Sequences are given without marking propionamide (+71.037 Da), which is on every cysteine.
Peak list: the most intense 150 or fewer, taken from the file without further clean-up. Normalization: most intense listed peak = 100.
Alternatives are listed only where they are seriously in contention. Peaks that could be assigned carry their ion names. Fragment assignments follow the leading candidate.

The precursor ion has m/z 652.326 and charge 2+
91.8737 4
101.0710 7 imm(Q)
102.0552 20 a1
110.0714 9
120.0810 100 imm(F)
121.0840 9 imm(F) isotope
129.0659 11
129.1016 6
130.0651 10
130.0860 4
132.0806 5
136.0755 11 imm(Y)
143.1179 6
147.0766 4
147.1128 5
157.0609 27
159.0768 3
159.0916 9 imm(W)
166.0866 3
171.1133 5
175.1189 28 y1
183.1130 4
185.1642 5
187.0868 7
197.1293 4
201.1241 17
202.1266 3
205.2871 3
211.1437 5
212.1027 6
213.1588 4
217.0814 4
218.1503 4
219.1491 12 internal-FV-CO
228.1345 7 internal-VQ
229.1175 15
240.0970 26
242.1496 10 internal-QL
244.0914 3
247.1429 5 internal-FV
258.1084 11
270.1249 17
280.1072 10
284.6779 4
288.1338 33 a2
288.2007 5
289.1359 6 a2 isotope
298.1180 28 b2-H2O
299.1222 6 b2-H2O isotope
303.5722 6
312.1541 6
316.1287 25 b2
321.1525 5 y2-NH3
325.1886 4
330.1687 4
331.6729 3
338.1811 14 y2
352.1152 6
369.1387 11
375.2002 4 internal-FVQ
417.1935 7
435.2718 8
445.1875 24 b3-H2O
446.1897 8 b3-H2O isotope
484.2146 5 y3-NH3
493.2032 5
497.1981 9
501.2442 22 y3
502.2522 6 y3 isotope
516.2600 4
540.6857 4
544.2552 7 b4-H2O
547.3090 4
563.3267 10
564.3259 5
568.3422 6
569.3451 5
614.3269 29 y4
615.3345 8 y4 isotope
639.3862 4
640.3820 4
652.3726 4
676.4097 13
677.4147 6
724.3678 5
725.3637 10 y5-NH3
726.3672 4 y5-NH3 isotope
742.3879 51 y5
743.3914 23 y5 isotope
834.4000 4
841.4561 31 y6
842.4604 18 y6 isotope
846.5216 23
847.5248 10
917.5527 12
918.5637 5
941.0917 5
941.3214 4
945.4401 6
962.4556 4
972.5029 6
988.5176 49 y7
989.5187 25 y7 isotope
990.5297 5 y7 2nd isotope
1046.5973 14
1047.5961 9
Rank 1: EWFVQLYYR
P(correct): 99%
Chemical formula: C65H86N14O15; Calculated monoisotopic mass: 1302.6397 Da; Explained intensity: 57%; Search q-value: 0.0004; Protein match: Lysophosphatidic acid phosphatase type 6 (ACP6, A6H757); Taxon: Bos taurus; Measured neutral mass: 1302.637 Da
Probably mixed in: EQEAGLLQFLR [z=2] - b2 258.11, y2 288.20, y3 435.27, y4 563.33, y5 676.41, y7 846.52, y8 917.55, y9 1046.60

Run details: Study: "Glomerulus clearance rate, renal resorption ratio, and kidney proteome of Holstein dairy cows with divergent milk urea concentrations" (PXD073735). Source species: Bos taurus. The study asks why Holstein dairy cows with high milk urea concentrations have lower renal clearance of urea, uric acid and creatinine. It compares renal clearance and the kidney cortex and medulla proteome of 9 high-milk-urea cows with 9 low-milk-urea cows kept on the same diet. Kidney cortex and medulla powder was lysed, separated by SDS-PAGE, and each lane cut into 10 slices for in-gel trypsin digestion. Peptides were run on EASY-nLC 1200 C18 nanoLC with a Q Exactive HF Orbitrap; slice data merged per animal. The sample: strain: German Holstein; material: kidney cortex and medulla; medium: total mixed ration, 15% crude protein. enzyme=trypsin. Acquired on Q Exactive HF.